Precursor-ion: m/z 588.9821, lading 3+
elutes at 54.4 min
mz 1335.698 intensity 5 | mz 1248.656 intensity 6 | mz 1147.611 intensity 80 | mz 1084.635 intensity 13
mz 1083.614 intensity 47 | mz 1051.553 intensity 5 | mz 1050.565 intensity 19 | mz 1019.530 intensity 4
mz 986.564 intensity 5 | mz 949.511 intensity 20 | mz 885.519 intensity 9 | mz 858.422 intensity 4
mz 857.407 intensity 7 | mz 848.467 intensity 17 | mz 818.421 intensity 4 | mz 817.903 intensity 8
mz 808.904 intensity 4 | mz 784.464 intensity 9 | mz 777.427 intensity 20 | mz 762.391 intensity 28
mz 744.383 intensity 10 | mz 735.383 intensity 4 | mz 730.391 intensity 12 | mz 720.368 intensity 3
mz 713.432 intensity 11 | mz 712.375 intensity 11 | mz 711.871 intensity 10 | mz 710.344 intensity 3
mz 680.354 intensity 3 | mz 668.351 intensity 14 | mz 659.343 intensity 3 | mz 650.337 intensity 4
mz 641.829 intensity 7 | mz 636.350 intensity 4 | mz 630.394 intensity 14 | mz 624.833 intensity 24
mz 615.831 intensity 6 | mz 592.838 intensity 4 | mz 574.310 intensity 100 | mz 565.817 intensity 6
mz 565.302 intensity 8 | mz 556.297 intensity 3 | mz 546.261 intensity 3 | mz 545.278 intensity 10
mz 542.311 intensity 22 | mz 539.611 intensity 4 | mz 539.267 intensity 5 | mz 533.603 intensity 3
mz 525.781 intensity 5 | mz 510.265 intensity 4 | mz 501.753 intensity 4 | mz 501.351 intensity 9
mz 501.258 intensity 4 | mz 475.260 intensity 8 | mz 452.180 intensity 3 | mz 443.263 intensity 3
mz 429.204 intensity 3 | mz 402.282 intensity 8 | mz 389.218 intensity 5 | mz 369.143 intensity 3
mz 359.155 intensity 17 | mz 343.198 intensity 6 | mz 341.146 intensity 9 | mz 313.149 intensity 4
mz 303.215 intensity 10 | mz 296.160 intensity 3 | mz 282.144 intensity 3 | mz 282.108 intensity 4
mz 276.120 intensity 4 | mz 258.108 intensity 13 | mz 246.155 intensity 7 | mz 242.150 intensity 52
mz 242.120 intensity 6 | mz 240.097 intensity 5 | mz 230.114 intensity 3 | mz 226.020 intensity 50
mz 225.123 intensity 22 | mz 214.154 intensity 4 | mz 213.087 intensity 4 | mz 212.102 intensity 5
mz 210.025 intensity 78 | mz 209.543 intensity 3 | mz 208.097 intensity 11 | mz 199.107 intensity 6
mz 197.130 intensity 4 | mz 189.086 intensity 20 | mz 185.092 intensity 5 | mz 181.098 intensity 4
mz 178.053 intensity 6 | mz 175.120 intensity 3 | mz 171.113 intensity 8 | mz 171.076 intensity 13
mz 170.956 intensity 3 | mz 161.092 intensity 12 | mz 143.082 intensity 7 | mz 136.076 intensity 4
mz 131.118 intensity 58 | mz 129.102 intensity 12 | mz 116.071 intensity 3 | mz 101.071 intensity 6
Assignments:
m/z 303.22: y2 +RK
m/z 402.28: y3 +V
m/z 501.35: y4 +V
m/z 630.39: y5 +E
m/z 777.43: y6 +M(+15.99)
m/z 389.22: y6(2+)
m/z 848.47: y7 +A
m/z 949.51: y8 +T
m/z 475.26: y8(2+)
m/z 1050.57: y9 +T
m/z 525.78: y9(2+)
m/z 1147.61: y10 +P
m/z 574.31: y10(2+)
m/z 1248.66: y11 +T
m/z 624.83: y11(2+)
m/z 1335.70: y12 +S
m/z 668.35: y12(2+)
m/z 711.87: y13(2+) +S
m/z 762.39: y14(2+) +T
m/z 242.15: b2 +LQ
m/z 343.20: b3 +T
m/z 129.10: y1-18
m/z 713.43: y6-64
m/z 784.46: y7-64
m/z 885.52: y8-64
m/z 443.26: y8-64(2+)
m/z 986.56: y9-64
m/z 1083.61: y10-64
m/z 542.31: y10-64(2+)
m/z 565.30: y10-18(2+)
m/z 592.84: y11-64(2+)
m/z 615.83: y11-18(2+)
m/z 636.35: y12-64(2+)
m/z 659.34: y12-18(2+)
m/z 730.39: y14-64(2+)
m/z 817.90: y15-17(2+)
m/z 225.12: b2-17
m/z 214.15: a2
m/z 161.09: internal-TS-28
m/z 171.08: internal-TS-18
m/z 171.11: internal-TP-28
m/z 181.10: internal-TP-18
m/z 189.09: internal-TS
m/z 199.11: internal-TP
m/z 212.10: internal-QT-18
m/z 230.11: internal-QT
m/z 258.11: internal-TSS-18
m/z 276.12: internal-TSS
m/z 101.07: imm. Q
m/z 712.38: y13(2+)+i
Best match: LQTSSTPTTAM(+15.99)EVVRK [strong]
Mods: oxidation on M11
Chemical formula: C73H129N21O27S
Monoisotopic mass: 1763.9087 Da
Bond coverage: 13 of 15
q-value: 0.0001
Protein: Mitochondrial glycine transporter YMC1 (YMC1, P32331)
Residues: 53-68
Protein's organism: Saccharomyces cerevisiae
Observed mass: 1763.924 Da

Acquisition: Sampled organism(s): Saccharomyces cerevisiae. Experimental condition: material: mitochondria. Proteins were cut into peptides with trypsin. Instrument of acquisition: Orbitrap Exploris 480.